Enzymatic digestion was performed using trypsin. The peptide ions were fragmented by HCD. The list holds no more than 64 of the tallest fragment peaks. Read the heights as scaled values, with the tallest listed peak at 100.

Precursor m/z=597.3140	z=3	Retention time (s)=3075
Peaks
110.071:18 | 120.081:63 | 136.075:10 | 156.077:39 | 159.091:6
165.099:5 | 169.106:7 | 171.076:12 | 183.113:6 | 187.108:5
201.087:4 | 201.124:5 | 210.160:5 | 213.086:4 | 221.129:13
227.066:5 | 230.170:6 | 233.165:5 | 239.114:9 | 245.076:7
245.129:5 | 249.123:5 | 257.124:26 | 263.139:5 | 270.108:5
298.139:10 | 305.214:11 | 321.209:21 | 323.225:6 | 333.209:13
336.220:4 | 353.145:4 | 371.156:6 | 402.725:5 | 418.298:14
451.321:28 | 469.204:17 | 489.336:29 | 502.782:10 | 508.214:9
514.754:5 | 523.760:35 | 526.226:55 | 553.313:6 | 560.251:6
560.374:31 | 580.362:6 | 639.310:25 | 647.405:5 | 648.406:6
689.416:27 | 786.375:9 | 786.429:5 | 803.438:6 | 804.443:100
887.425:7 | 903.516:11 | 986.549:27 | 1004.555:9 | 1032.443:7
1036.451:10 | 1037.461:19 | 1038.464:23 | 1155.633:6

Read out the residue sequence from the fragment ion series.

Charge 3+ and m/z 597.3140 put the neutral mass of the precursor at 1788.920 Da.

y series, C-terminal end first, starting from the mass of water plus a proton (19.018):
y1 156.077: +137.059 = H
y2 257.124: +101.047 = T
y4 469.204: +212.080 = maybe D + P; order not shown
y5 526.226: +57.022 = G
y6 639.310: +113.084 = L/I
y7 786.375: +147.065 = F
y8 887.425: +101.050 = T
Between the last y ion and the whole peptide (MH+): 902.50 = an open gap

Reading from the N-terminal end, the b series starts at a proton (1.007):
b1 418.298: +417.291 = L/I with the terminal +304.21
b2 489.336: +71.038 = A
b3 560.374: +71.038 = A
b4 689.416: +129.042 = E
b5 804.443: +115.027 = D
b6 903.516: +99.073 = V
b7 1004.555: +101.039 = T

Result: (tmtpro)-LAAEDVTFLG<212.080>TH, incomplete where a mass is shown. L is written for L/I.

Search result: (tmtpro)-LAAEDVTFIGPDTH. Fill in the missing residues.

PD weighs 212.080, for the gap of 212.080.
Whole peptide: calculated 1788.922 Da, measured 1788.920.

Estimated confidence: 99%
Annotated peaks: {"804.443": "b5+", "120.081": "imm F", "526.226": "y5+", "156.077": "y1+", "560.374": "b3+", "489.336": "b2+", "689.416": "b4+", "986.549": "b7-H2O+", "257.124": "y2+", "639.310": "y6+", "110.071": "imm H", "469.204": "y4+", "418.298": "b1+", "221.129": "internal-TF-CO", "903.516": "b6+", "305.214": "intact tag", "508.214": "y5-H2O+", "239.114": "y2-H2O+", "1004.555": "b7+", "786.375": "y7+", "887.425": "y8+", "245.076": "internal-ED", "183.113": "internal-VT-H2O", "371.156": "internal-GPDT", "786.429": "b5-H2O+", "201.124": "internal-VT", "227.066": "internal-ED-H2O", "270.108": "internal-GPD", "249.123": "internal-TF", "201.087": "internal-AE", "213.086": "internal-PD"}